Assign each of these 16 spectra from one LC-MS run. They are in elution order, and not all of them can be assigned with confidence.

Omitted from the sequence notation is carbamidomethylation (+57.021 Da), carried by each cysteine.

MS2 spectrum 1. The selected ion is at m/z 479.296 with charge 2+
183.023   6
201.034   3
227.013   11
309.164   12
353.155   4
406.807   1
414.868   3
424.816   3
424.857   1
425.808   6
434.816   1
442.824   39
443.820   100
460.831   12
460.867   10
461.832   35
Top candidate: unknown

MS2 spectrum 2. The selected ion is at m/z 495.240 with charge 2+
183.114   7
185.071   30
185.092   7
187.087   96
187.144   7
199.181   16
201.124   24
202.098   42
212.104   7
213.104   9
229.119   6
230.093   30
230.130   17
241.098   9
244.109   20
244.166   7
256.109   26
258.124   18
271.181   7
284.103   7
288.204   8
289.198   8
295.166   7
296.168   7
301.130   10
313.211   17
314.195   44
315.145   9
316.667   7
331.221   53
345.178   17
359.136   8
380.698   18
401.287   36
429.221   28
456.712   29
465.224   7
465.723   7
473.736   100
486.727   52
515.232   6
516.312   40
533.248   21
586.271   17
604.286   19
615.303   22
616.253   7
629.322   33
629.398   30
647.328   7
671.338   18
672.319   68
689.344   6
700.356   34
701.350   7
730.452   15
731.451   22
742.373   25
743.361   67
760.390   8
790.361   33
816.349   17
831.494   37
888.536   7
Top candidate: WAQAEEQK (prob. 0.55)
Matched peaks:
230.130 → a2
258.124 → b2
486.727 → precursor-NH3++
533.248 → y4
586.271 → b5
604.286 → y5

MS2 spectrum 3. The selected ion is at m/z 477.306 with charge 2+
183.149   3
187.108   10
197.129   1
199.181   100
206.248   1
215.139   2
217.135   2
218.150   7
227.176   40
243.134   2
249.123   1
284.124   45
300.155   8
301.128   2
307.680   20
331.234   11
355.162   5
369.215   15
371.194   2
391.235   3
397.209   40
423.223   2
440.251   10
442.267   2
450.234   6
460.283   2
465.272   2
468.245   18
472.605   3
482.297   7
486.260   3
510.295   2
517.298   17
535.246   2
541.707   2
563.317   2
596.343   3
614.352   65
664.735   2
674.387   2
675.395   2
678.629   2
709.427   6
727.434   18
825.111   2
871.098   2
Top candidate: no confident match

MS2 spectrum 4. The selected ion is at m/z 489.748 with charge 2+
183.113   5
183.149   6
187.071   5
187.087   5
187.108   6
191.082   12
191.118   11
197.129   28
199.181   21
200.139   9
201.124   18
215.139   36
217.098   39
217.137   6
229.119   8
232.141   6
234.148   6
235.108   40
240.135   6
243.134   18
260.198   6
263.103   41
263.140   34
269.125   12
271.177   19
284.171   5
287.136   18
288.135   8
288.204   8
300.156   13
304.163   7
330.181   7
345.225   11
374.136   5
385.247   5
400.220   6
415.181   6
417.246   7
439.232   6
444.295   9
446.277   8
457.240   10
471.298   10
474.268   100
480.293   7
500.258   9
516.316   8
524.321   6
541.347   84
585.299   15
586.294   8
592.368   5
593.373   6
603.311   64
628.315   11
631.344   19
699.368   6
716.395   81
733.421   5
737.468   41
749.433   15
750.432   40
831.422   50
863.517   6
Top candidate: FDIDNNIK (prob. 0.35); else FIDDNNIK (prob. 0.10)
The peaks leave doubt about the order of one residue pair.
Matched peaks, taking the likeliest candidate:
235.108 → a2
260.198 → y2
263.103 → b2
585.299 → y5-H2O
603.311 → y5
699.368 → y6-NH3
716.395 → y6
831.422 → y7
Likely also present: ELPVPVIGR (2+), giving y2 232.141, b2 243.134, y3 345.225, y4 444.295, y5 541.347, y7 737.468

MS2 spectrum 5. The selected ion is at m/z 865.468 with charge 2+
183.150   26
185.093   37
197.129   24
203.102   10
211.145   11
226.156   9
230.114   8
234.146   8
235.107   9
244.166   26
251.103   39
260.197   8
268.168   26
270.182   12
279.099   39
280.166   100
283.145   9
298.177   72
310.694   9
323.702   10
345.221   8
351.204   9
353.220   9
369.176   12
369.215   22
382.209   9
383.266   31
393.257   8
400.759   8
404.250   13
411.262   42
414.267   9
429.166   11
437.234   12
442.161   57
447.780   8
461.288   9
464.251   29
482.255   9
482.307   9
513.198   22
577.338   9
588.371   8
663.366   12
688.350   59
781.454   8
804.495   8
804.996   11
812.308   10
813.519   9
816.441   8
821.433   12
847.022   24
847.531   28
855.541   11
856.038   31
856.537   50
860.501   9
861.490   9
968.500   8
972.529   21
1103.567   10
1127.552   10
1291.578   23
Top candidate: no peptide assigned

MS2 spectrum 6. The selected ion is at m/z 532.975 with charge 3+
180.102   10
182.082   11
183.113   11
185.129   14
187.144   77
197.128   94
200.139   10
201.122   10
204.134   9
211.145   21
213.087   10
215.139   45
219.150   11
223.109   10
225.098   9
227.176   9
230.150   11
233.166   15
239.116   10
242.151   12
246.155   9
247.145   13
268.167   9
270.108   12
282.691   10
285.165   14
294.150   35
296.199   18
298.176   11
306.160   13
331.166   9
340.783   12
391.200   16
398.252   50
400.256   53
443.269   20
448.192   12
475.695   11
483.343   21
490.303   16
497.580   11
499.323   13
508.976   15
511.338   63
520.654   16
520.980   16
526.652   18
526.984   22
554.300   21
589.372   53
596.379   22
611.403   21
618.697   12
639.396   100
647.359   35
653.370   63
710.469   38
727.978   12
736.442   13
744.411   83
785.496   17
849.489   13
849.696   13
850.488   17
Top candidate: unknown

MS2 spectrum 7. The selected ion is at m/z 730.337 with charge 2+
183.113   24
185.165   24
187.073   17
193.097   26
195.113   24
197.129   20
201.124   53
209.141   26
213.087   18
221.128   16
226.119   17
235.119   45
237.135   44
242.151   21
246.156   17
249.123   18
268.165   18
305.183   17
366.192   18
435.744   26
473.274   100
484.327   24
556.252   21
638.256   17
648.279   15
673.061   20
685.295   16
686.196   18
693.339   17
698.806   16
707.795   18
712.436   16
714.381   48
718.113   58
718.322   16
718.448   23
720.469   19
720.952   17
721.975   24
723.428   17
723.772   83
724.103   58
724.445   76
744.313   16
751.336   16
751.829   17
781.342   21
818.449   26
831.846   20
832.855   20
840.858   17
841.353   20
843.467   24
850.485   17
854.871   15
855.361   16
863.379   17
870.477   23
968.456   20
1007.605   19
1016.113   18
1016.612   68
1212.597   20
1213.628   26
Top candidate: unknown

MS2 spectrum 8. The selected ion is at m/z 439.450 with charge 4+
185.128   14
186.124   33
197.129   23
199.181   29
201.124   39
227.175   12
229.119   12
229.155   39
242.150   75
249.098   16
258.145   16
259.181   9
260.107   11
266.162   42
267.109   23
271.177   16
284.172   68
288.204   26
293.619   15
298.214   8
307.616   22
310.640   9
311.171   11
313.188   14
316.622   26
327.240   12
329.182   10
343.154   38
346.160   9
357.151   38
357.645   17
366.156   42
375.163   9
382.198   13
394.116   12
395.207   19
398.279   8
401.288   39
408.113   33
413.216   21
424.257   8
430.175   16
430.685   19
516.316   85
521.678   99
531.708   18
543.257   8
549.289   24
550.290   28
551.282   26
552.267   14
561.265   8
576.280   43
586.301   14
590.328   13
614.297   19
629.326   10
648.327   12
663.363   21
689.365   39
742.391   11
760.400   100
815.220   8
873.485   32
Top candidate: no reliable match

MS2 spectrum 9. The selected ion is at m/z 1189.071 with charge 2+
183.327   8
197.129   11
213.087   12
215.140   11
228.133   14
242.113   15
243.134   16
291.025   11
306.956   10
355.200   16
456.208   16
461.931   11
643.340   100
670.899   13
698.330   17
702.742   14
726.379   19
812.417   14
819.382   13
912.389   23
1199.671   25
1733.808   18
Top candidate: unknown

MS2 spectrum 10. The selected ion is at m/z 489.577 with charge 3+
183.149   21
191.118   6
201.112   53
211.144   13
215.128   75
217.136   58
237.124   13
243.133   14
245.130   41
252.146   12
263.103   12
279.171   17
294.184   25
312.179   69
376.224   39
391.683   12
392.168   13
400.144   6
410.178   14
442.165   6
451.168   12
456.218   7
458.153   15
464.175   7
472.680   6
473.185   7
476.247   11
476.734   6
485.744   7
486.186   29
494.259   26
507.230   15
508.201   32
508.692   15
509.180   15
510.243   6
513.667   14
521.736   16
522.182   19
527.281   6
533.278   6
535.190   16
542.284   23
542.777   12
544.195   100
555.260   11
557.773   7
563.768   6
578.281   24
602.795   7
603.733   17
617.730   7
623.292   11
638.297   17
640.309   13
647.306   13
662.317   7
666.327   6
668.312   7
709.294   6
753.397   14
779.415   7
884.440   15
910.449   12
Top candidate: no reliable match

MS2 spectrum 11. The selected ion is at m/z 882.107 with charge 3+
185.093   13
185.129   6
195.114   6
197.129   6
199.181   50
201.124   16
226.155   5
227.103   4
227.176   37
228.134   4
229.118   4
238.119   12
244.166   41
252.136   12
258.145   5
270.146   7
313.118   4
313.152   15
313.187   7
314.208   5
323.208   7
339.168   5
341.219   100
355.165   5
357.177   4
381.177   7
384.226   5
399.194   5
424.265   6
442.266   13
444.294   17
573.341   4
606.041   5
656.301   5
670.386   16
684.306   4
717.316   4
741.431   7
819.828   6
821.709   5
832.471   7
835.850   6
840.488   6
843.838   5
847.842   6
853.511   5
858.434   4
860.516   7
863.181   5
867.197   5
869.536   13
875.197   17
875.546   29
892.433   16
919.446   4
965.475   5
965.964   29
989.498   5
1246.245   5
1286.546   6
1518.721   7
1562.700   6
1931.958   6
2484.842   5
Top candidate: unidentified

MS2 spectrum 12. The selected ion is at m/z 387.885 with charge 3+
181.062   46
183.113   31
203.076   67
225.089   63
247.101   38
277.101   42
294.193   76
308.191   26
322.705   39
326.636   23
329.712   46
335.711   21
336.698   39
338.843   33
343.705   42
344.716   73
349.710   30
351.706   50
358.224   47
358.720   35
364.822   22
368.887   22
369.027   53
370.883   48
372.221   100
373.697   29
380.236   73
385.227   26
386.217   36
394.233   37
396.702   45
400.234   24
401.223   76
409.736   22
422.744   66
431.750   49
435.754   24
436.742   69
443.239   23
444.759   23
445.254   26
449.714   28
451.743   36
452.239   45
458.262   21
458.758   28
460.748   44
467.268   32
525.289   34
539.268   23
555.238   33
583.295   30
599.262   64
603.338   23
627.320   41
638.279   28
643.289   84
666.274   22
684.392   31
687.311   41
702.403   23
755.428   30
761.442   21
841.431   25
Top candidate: LDQAFPLVMK (prob. 0.40)
Matched peaks:
458.758 → y8-NH3++
467.268 → y8++

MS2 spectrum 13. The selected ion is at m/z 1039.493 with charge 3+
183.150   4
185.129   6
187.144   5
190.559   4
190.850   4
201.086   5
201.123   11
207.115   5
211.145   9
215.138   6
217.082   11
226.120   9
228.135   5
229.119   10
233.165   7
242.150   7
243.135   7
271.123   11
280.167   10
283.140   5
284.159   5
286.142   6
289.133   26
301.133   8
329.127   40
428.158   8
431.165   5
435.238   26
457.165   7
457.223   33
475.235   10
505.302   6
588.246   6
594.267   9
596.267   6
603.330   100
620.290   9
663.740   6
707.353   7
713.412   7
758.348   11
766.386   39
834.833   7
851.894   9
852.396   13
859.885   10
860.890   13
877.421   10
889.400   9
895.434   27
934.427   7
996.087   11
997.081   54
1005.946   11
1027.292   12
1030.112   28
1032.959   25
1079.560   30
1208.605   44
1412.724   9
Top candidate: not identified

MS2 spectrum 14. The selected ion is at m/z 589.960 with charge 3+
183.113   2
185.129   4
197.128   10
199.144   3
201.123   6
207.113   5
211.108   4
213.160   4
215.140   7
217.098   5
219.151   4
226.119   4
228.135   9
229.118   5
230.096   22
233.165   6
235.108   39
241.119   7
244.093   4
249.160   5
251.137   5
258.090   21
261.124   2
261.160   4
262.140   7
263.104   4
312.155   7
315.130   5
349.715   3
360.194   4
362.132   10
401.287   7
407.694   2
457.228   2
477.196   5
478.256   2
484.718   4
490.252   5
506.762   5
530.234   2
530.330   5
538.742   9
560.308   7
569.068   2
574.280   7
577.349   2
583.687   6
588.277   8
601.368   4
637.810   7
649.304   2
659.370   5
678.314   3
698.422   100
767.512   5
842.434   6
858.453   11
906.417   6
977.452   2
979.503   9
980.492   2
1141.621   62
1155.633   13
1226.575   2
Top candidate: no peptide assigned

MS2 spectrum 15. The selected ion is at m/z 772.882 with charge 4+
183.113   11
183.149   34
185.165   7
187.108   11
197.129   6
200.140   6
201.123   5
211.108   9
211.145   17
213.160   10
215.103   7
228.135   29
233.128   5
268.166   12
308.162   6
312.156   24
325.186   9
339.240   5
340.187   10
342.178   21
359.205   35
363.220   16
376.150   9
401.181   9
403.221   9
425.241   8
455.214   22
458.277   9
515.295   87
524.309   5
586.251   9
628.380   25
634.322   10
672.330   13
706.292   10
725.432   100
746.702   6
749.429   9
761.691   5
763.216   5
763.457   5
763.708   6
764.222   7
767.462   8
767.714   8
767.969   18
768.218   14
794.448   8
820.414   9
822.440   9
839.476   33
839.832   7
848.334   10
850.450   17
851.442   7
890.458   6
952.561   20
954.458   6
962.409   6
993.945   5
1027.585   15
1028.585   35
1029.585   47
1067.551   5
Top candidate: unknown

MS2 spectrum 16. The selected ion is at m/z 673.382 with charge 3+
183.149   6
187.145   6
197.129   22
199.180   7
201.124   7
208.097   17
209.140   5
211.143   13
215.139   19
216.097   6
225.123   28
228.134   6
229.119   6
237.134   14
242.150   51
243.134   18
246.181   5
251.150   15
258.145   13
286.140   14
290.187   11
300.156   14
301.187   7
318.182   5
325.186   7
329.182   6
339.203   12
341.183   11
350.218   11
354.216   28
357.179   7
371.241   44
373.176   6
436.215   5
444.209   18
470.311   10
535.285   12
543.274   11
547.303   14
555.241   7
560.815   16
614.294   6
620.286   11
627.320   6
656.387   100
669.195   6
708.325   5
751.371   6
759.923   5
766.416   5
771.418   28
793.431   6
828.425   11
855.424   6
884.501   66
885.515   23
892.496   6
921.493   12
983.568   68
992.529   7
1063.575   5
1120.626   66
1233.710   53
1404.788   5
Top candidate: unidentified

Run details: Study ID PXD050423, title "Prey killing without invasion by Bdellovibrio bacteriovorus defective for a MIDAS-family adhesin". The sample: organism: Escherichia coli prey with Bdellovibrio bacteriovorus predator; strain: B. bacteriovorus HD100 Δbd0875 on E. coli S17-1; material: empty bdelloplasts enriched by Percoll gradient; genotype: predator deletion of bd0875 (MIDAS adhesin). Digest: trypsin. The fragmentation method was HCD, and the measurements were made on Q Exactive.